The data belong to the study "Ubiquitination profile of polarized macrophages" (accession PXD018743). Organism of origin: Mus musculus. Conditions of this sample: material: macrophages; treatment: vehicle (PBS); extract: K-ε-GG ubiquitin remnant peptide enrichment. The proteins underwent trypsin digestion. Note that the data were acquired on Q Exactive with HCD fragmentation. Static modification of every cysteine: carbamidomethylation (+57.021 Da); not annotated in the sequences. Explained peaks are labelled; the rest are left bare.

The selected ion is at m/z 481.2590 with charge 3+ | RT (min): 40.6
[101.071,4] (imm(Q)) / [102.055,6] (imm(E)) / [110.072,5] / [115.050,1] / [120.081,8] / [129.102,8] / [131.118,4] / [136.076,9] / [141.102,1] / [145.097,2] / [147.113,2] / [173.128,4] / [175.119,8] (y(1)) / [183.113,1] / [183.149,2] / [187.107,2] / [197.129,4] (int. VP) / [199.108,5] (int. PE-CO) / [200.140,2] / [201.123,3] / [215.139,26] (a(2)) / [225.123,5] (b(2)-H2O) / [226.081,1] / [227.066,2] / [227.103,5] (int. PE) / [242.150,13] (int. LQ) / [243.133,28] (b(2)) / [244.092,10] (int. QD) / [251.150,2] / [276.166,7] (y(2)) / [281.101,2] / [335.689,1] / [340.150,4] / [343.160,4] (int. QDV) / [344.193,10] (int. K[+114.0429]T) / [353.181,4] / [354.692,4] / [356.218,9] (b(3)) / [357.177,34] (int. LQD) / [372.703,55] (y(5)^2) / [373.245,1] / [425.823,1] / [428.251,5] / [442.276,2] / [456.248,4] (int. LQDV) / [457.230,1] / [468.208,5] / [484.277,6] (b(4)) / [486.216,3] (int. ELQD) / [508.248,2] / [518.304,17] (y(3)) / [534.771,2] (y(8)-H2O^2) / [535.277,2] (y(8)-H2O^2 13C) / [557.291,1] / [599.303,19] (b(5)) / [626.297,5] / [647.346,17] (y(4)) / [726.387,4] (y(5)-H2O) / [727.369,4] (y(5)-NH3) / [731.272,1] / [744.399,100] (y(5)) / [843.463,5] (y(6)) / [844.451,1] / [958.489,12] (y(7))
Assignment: LELQDVPEK[+114.0429]TR
ID confidence: 99%
PTMs: a diglycine remnant of ubiquitin on K9
Monoisotopic mass: 1440.7573 Da
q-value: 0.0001
Protein match: Docking protein 2 (Dok2, O70469)
Residues: 44-54
Species: Mus musculus
Residues the ladder does not order: L1-E2